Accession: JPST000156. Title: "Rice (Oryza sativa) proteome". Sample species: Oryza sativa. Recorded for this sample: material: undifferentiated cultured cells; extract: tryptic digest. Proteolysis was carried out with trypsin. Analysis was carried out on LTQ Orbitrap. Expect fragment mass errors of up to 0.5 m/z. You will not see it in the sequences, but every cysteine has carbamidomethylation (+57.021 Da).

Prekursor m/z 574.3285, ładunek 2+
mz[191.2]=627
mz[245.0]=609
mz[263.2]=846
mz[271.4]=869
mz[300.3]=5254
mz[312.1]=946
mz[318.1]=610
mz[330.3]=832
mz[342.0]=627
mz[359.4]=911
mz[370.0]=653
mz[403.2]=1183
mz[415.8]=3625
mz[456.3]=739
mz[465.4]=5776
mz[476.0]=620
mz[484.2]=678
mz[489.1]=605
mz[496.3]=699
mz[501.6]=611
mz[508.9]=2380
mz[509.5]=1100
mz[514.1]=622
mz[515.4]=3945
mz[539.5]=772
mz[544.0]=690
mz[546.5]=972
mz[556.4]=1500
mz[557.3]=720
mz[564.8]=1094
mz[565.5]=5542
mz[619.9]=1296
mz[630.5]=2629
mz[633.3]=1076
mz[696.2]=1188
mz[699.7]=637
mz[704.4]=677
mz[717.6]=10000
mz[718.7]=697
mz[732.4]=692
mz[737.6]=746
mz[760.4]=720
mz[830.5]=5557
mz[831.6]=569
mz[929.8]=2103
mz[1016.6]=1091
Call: MSVLSDVLKR
ID confidence: confident
Molecular formula: C49H90N14O15S
Error: -0.6 ppm
Share of listed intensity explained: 72%
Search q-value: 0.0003
Observed mass: 1146.642 Da
Assigned peaks: 191.2 (a2), 300.3 (b3-H2O), 318.1 (b3), 359.4 (y6²⁺), 403.2 (a4), 415.8 (y7²⁺), 465.4 (y8²⁺), 508.9 (y9²⁺), 515.4 (y4), 565.5 (parent-H2O²⁺), 630.5 (y5), 633.3 (b6), 704.4 (a7), 717.6 (y6), 718.7 (y6+i), 732.4 (b7), 830.5 (y7), 831.6 (y7+i), 929.8 (y8), 1016.6 (y9)